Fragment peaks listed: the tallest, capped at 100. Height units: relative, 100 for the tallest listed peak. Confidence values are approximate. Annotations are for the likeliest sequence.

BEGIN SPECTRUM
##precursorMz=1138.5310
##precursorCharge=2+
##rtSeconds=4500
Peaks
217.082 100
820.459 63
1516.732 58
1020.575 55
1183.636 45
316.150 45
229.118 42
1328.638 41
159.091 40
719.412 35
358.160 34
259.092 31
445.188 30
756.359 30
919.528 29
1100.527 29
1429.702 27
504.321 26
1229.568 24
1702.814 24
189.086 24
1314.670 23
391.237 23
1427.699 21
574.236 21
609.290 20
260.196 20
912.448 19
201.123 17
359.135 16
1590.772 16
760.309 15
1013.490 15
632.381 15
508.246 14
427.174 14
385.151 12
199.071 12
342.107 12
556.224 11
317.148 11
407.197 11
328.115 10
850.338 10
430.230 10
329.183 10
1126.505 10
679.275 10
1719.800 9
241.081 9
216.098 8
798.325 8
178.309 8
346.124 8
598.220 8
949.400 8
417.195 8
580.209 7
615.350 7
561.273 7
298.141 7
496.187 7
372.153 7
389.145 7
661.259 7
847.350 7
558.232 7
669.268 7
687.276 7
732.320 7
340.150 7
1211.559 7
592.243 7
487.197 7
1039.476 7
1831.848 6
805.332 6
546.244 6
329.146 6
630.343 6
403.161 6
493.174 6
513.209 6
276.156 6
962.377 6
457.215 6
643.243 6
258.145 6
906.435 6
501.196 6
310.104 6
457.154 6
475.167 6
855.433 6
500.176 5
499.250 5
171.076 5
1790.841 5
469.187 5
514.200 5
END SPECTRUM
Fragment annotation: {"217.082": "b2+", "820.459": "y7+", "1516.732": "y13+", "1020.575": "y9+", "1183.636": "y10+", "316.150": "b3+", "229.118": "internal-EV", "159.091": "immonium W", "719.412": "y6+", "358.160": "internal-EVE", "259.092": "internal-EE", "445.188": "b4+", "919.528": "y8+", "1429.702": "y12+", "504.321": "y4+", "1702.814": "y14+", "189.086": "a2+", "1314.670": "y11+", "391.237": "y3+", "574.236": "b5+", "260.196": "y2+", "201.123": "internal-TV", "760.309": "b6+", "632.381": "y5+", "385.151": "internal-EWS-H2O", "199.071": "b2-H2O+", "556.224": "b5-H2O+", "317.148": "internal-TSQ", "430.230": "internal-TSQL", "329.183": "internal-SQL", "241.081": "internal-EE-H2O", "216.098": "internal-SQ", "417.195": "a4+", "615.350": "y5-NH3+", "298.141": "b3-H2O+", "389.145": "internal-WSD", "847.350": "b7+", "732.320": "a6+", "340.150": "internal-EVE-H2O", "1831.848": "y15+", "403.161": "internal-EWS", "962.377": "b8+"}
Potential peptides: {"SEVEEWSDMYTVTSQLMLK": "confident"}
Formula: C99H154N22O35S2
Explained intensity: 63%
Bond coverage: 16 of 18
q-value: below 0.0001
Organism: Zalophus californianus
Measured neutral mass: 2275.047 Da
Order not fixed by the main ion series: S1-E2, L18-K19

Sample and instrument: Derived from Zalophus californianus. Proteomics of cerebrospinal fluid from stranded California sea lions to find candidate biomarkers of domoic acid toxicosis. Animals were grouped as acute toxicosis (n=8), chronic toxicosis (n=19) or no toxicosis (n=13), with 40 post-mortem CSF samples analysed label-free. For digestion, trypsin was used. Data acquired on Orbitrap Fusion Lumos.